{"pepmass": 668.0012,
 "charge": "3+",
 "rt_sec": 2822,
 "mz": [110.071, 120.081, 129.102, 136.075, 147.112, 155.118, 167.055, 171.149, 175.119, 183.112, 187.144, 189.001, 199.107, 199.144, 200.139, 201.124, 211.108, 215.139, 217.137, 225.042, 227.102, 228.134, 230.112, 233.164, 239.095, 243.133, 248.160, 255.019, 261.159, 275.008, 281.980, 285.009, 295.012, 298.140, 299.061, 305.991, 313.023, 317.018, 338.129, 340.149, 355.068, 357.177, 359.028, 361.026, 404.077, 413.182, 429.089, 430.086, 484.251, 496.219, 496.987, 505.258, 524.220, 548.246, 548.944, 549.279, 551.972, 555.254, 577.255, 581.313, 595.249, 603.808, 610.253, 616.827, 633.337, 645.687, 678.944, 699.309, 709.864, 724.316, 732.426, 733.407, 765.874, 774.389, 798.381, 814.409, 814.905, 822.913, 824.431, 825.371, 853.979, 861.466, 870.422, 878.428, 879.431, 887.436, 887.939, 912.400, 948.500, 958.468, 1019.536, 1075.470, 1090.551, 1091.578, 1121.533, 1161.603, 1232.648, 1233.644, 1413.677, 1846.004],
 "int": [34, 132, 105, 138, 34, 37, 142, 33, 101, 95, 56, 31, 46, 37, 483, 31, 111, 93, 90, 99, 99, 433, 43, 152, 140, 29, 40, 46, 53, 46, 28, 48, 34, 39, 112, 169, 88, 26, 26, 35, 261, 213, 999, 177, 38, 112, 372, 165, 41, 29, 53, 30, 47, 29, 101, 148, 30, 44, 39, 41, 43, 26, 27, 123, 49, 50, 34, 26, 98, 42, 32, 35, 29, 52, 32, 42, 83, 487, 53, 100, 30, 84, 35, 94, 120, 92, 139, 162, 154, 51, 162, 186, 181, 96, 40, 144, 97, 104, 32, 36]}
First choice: NLEPEWAAAASEVKEQTK selected as M+1 - 90%
Molecular formula: C87H137N23O31; Bonds covered: 13 of 17; Protein: Protein disulfide-isomerase A6 (PDIA6, Q15084); Residues: 195-212; Protein's organism: Homo sapiens
Labelled peaks: 822.913 -> y15++ | 200.139 -> a2 | 228.134 -> b2 | 357.177 -> b3 | 1019.536 -> y9 | 948.500 -> y8 | 549.279 -> y15+++ isotope | 1161.603 -> y11 | 887.939 -> y16++ isotope | 616.827 -> y12++ | 413.182 -> internal PEW | 211.108 -> b2-NH3 | 129.102 -> y1-H2O | 1233.644 -> y12 isotope | 548.944 -> y15+++ | 709.864 -> y13++ | 1232.648 -> y12 | 878.428 -> y16-H2O++ | 887.436 -> y16++ | 861.466 -> y7 | 814.905 -> y15-NH3++ isotope | 774.389 -> y14++ | 555.254 -> internal PEWAA | 230.112 -> internal AAS | 814.409 -> y15-NH3++ | 581.313 -> y11++ | 248.160 -> y2 | 340.149 -> b3-NH3 | 147.112 -> y1 | 732.426 -> y6 | 505.258 -> y4 | 765.874 -> y14-NH3++

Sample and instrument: Sample from Homo sapiens. enzyme=trypsin. Fragmentation: HCD.